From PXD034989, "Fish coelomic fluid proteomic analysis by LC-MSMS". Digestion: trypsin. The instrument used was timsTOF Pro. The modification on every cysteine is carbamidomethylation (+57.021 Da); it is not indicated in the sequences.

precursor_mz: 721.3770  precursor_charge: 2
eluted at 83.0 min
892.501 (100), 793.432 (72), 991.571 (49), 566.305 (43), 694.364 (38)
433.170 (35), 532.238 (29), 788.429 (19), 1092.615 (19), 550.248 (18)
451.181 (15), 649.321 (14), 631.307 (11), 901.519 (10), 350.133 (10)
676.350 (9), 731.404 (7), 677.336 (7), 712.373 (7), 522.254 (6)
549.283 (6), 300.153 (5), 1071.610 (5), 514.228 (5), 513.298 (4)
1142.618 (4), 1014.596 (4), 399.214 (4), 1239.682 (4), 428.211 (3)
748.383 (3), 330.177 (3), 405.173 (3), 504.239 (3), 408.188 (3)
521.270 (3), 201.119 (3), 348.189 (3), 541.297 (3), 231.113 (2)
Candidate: SDFTVVVQPFFR
Estimated confidence: confident
Mods: none; Chemical formula: C69H100N16O18; Calculated monoisotopic mass: 1440.7402 Da; Error: -0.5 ppm; Share of listed intensity explained: 83%; Bonds covered: 7 of 11; Measured neutral mass: 1440.739 Da; Residues the ladder does not order: S1-D2, P9-R12
Ions assigned: 892.501 [y7], 793.432 [y6], 991.571 [y8], 566.305 [y4], 694.364 [y5], 433.170 [b4-H2O], 532.238 [b5-H2O], 1092.615 [y9], 550.248 [b5], 451.181 [b4], 649.321 [b6], 631.307 [b6-H2O], 350.133 [b3], 677.336 [y5-NH3], 712.373 [parent-H2O 2+], 522.254 [a5], 549.283 [y4-NH3], 1239.682 [y10], 748.383 [b7], 330.177 [internal FTV-H2O], 348.189 [internal FTV]
Probably co-isolated: DIAAGLIGPLITCK [z=2] - 300.153 [b3], 408.188 [y3], 428.211 [b5], 521.270 [y4], 541.297 [b6], 731.404 [y6], 788.429 [y7], 901.519 [y8], 1014.596 [y9]